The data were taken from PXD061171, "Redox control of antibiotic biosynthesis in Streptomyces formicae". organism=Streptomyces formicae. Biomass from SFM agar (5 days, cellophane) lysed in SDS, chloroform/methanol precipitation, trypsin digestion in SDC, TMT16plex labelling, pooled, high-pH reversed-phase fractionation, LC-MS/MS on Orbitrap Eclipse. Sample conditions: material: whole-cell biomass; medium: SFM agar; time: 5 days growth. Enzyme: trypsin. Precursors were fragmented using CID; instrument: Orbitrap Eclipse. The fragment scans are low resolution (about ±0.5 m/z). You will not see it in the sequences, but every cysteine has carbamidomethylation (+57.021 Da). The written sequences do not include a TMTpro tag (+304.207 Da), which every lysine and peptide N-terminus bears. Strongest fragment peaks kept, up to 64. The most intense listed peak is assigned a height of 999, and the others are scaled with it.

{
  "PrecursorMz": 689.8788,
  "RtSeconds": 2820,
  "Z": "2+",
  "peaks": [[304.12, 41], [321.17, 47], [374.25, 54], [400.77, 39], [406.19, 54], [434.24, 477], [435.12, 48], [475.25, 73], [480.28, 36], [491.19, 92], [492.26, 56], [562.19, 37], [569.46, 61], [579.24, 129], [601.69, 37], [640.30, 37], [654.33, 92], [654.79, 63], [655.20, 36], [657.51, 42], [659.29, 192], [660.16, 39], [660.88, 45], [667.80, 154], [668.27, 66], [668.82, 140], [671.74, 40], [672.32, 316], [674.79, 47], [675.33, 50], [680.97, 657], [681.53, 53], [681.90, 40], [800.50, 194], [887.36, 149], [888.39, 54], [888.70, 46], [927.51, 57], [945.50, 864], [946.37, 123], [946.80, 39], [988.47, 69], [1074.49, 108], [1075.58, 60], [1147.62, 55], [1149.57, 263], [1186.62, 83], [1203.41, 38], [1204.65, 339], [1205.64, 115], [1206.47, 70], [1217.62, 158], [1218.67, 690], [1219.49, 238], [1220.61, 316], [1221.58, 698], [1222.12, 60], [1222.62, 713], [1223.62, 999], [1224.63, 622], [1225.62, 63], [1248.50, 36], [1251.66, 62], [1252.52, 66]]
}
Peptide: EGPVLSTSER (confidence 99%)
Mods: only the fixed ones
Molecular formula: C52[13C]7H100N14[15N]2O21
Calculated monoisotopic mass: 1377.7424 Da
Precursor error: +0.4 ppm
Share of listed intensity explained: 37%
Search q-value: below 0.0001
Species: Streptomyces formicae
Measured neutral mass: 1377.743 Da
Order taken from the database: P3-L5
Explained peaks: 945.50 y9 | 680.97 precursor-H2O²⁺ | 434.24 b1 | 1204.65 b9 | 800.50 b5 | 659.29 a4 | 887.36 b6 | 579.24 y5 | 946.37 y9 13C | 1205.64 b9 13C | 491.19 b2 | 1186.62 b9-H2O | 475.25 y4-NH3 | 988.47 b7 | 1075.58 b8 | 927.51 y9-H2O | 492.26 y4 | 406.19 a1 | 374.25 y3-NH3 | 675.33 y6-NH3 | 435.12 b1 13C | 304.12 y2 | 562.19 y5-NH3